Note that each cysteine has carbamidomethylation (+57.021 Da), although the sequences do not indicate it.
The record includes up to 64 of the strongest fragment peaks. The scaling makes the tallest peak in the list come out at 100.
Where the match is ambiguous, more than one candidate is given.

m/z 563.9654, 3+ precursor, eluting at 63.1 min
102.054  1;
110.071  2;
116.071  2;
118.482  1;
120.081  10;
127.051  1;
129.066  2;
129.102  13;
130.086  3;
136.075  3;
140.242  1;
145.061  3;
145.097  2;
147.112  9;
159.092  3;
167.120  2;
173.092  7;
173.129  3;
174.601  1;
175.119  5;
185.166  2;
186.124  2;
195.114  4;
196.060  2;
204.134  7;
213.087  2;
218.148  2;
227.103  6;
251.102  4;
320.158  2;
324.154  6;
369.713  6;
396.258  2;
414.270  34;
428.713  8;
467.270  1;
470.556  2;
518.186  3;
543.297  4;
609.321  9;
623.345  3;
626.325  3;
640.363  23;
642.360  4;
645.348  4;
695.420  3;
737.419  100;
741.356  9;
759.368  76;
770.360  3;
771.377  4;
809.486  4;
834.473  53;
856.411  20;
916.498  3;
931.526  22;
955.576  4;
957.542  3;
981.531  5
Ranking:
- KLWDTDPPPPEPLGK	very high, 99%
Calculated mass: 1688.8774 Da
Mass error: -1.8 ppm
Backbone bonds with an ion: 8 of 14
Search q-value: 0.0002
Source protein: Dynein heavy chain at 62B (Dhc62B, Q7KVA7)
Species: Drosophila melanogaster
Order not shown by the fragments: K1-D4, T5-D6, P10-E11, P12-L13
Peak labels: E immonium = 102.05; y1-H2O = 129.10; y1-NH3 = 130.09; y1 = 147.11; W immonium = 159.09; y2-H2O = 186.12; internal PP = 195.11; y2 = 204.13; internal DP = 213.09; internal PE = 227.10; internal PPE = 324.15; y4-H2O = 396.26; y4 = 414.27; b7^2+ = 428.71; internal WDTD = 518.19; b4 = 543.30; y6-NH3 = 623.35; b5-H2O = 626.33; y6 = 640.36; y7 = 737.42; b6-H2O = 741.36; b6 = 759.37; y8 = 834.47; b7 = 856.41; y9 = 931.53

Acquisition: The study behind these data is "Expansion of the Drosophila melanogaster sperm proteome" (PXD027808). The sample analysed here came from Drosophila melanogaster. Experimental condition: strain: w1118; material: sperm from seminal vesicles; time: 7 days old; medium: cornmeal medium. Digestion protease: trypsin. Source instrument: Q Exactive.